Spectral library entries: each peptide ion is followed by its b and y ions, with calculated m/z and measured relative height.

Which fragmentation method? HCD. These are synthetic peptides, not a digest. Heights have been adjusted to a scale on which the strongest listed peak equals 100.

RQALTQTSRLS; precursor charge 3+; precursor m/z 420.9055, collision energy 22
106.050	32 = y1
219.134	6 = y2
235.148	8 = b4++
282.161	6 = y5++
285.167	8 = b2
285.672	37 = b5++
356.204	62 = b3
375.235	5 = y3
396.714	11 = y7++
400.225	21 = b7++
462.267	50 = y4
469.288	95 = b4
521.791	8 = b9++
563.315	100 = y5
570.336	33 = b5
578.333	17 = b10++
691.373	28 = y6
698.394	19 = b6
792.421	15 = y7

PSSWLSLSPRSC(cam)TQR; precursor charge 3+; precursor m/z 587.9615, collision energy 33
175.119	8 = y1
185.092	13 = b2
272.124	7 = b3
452.725	4 = y7++
458.203	2 = b4
496.241	9 = y8++
552.783	8 = y9++
596.299	45 = y10++
652.841	44 = y11++
745.880	30 = y12++
789.396	84 = y13++
832.912	100 = y14++

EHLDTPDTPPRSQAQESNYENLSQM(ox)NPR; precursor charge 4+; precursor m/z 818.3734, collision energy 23
175.119	6 = y1
272.172	35 = y2
374.674	11 = y6++
386.215	14 = y3
431.216	13 = y7++
488.237	16 = y8++
492.236	9 = b13+++
503.727	5 = b9++
533.250	18 = y4
601.615	6 = b16+++
661.309	36 = y5
722.994	33 = b19+++
723.331	49 = y18+++
737.850	10 = b13++
748.341	100 = y6
766.009	11 = b20+++
804.023	13 = b21+++
837.398	17 = b15++
841.718	42 = b22+++
861.425	19 = y7
901.919	19 = b16++
945.435	14 = b17++
975.468	34 = y8
1002.456	53 = b18++
1083.988	14 = b19++
1084.493	14 = y18++
1104.510	16 = y9
1148.509	19 = b20++
1205.531	16 = b21++
1262.073	10 = b22++

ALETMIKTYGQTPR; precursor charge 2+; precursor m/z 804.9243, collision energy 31
175.119	4 = y1
185.128	26 = b2
272.172	10 = y2
314.171	13 = b3
373.219	7 = y3
415.219	21 = b4
475.756	7 = y8++
501.278	2 = y4
532.298	7 = y9++
546.259	28 = b5
558.299	23 = y5
597.819	7 = y10++
648.342	33 = y11++
659.343	12 = b6
712.864	30 = y12++
721.363	34 = y6
769.406	11 = y13++
822.410	91 = y7
888.486	9 = b8
950.505	100 = y8
1051.549	2 = b9
1063.589	54 = y9
1108.571	1 = b10
1194.630	23 = y10
1295.678	15 = y11
1337.677	2 = b12
1424.720	8 = y12

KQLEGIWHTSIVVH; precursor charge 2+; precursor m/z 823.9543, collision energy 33
156.077	100 = y1
255.145	18 = y2
257.161	7 = b2
354.214	4 = y3
370.245	4 = b3
496.769	4 = b8++
547.293	3 = b9++
554.330	2 = y5
556.309	1 = b5
590.809	2 = b10++
655.377	2 = y6
669.393	4 = b6
792.436	3 = y7

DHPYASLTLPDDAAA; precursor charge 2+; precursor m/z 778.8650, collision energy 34
161.092	39 = y2
232.129	4 = y3
253.093	90 = b2
350.146	11 = b3
443.209	14 = b8++
513.209	29 = b4
559.236	100 = y6
584.246	54 = b5
671.278	33 = b6
698.823	5 = b13++
784.362	40 = b7
885.410	85 = b8
998.494	69 = b9
1210.574	3 = b11
1325.601	5 = b12